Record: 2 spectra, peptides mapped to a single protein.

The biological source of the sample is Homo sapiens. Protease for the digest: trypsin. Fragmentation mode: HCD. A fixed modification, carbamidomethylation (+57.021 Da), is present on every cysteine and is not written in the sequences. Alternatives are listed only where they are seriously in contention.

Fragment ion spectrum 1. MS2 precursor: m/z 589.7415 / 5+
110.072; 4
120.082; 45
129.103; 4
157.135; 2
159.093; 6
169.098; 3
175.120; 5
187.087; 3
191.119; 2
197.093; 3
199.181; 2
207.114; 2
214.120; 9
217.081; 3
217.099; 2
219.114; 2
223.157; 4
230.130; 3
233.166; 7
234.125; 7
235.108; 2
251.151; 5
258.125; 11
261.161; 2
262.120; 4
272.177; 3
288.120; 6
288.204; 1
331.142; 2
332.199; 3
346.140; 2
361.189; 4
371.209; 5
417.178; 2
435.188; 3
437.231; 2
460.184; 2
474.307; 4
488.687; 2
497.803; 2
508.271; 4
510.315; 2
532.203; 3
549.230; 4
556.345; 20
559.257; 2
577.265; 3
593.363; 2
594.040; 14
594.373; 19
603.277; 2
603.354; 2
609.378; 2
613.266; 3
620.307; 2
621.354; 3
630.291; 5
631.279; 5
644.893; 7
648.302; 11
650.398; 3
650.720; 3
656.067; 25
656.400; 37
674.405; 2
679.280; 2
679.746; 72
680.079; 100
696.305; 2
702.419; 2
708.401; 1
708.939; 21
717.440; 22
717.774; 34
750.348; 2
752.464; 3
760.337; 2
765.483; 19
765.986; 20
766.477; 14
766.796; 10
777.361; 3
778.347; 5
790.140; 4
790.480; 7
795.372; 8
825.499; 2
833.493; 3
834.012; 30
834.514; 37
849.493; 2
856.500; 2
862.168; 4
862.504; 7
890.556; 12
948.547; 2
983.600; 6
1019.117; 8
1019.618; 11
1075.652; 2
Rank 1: VNFSEAFIAWIHIKALRVFVESVLR, probability 99%
Peak labels: {"immonium H": 110.07, "immonium F": 120.08, "immonium W": 159.09, "y1": 175.12, "int(AF-28)": 191.12, "b2-17": 197.09, "int(FS-28)": 207.11, "b2": 214.12, "int(SE)": 217.08, "int(FS-18)": 217.10, "int(AF)": 219.11, "int(IH-28)": 223.16, "int(AW-28)": 230.13, "int(FI-28)": 233.17, "int(NF-28)": 234.13, "int(FS)": 235.11, "int(IH)": 251.15, "int(AW)": 258.13, "int(FI)": 261.16, "int(NF)": 262.12, "int(SEA)": 288.12, "y2": 288.20, "int(AFI)": 332.20, "b3": 361.19, "int(IAW)": 371.21, "int(FSEA)": 435.19, "int(WIH)": 437.23, "y4": 474.31, "int(AWIH)": 508.27, "y14^3": 556.35, "b5-18": 559.26, "b5": 577.27, "y15^3": 594.04, "y15^3 M+1": 594.37, "y5": 603.35, "y10^2": 609.38, "a6": 620.31, "b6-18": 630.29, "b6-17": 631.28, "y11^2": 644.89, "b6": 648.30, "y16^3": 656.07, "y16^3 M+1": 656.40, "y17^3": 679.75, "y17^3 M+1": 680.08, "y6": 702.42, "y12^2": 708.94, "y18^3": 717.44, "y18^3 M+1": 717.77, "y13^2": 765.48, "y13^2 M+1": 765.99, "b7-18": 777.36, "b7-17": 778.35, "y20^3": 790.14, "y20^3 M+1": 790.48, "b7": 795.37, "y14-17^2": 825.50, "y14^2": 834.01, "y14^2 M+1": 834.51, "y7": 849.49, "y22^3": 862.17, "y22^3 M+1": 862.50, "y15^2": 890.56, "y16^2": 983.60, "y17^2": 1019.12, "y17^2 M+1": 1019.62, "y18^2": 1075.65}

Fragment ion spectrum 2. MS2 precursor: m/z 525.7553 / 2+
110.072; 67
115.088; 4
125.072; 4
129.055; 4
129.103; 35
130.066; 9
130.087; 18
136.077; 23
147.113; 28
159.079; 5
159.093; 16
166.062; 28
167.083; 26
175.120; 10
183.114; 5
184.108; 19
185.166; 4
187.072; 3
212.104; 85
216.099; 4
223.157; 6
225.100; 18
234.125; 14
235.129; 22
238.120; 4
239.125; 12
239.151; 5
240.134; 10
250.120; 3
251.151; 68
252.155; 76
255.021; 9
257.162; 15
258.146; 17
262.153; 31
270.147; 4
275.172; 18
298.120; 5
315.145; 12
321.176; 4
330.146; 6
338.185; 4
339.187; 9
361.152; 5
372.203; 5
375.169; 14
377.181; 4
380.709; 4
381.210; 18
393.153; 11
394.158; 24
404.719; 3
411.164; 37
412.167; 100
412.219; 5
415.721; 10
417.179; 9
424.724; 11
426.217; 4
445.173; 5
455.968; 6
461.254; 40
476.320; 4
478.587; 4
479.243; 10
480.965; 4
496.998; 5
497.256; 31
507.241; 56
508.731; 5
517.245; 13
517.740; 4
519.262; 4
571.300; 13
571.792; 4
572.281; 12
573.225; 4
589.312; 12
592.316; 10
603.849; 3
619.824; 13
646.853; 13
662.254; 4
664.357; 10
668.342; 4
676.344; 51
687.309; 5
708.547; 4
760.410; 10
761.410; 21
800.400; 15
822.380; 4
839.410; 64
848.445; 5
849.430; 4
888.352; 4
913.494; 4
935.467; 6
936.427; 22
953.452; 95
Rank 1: PNYSQWQK, probability 99%
Peak labels: {"y1-18": 129.10, "y1-17": 130.09, "immonium Y": 136.08, "y1": 147.11, "immonium W": 159.09, "a2": 184.11, "b2": 212.10, "y2-18": 257.16, "y2-17": 258.15, "y2": 275.17, "b3": 375.17, "b4-17": 445.17, "y3": 461.25, "precursor-17^2": 517.25, "y4-18": 571.30, "y4-17": 572.28, "y4": 589.31, "y5": 676.34, "y6-17": 822.38, "y6": 839.41, "y7-17": 936.43, "y7": 953.45}

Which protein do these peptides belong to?
V-type proton ATPase subunit C 2 (ATP6V1C2, Q8NEY4).

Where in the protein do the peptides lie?
PNYSQWQK (191-198), VNFSEAFIAWIHIKALRVFVESVLR (330-354).

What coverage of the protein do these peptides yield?
Covered residues: 33/427 (8%).